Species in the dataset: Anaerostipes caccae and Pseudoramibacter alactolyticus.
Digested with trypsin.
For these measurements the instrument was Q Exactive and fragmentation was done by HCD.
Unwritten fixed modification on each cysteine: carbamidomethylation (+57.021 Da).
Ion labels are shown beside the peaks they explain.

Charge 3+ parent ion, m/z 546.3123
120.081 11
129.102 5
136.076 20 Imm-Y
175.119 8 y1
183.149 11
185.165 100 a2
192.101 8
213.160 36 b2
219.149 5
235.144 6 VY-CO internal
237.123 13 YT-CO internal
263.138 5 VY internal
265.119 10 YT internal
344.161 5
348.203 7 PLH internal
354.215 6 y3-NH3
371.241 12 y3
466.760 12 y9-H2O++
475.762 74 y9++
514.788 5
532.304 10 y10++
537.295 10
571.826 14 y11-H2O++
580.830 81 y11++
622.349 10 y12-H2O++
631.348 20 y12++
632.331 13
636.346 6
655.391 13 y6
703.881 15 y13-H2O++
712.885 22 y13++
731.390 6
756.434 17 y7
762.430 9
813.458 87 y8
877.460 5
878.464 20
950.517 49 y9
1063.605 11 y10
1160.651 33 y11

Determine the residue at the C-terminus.
Arginine, written R.

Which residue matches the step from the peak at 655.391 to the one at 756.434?
The peaks are 101.043 apart, matching threonine (T) with residue mass 101.048.

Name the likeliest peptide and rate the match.
IVYTPLHGTGNLPVR, confident, 99%

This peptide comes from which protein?
Phosphoglucomutase (ANACAC_02851, B0MH89, Anaerostipes caccae), residues 232 to 246.

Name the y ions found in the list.
y1, y3, y6, y7, y8, y9, y10, y11, y12 and y13.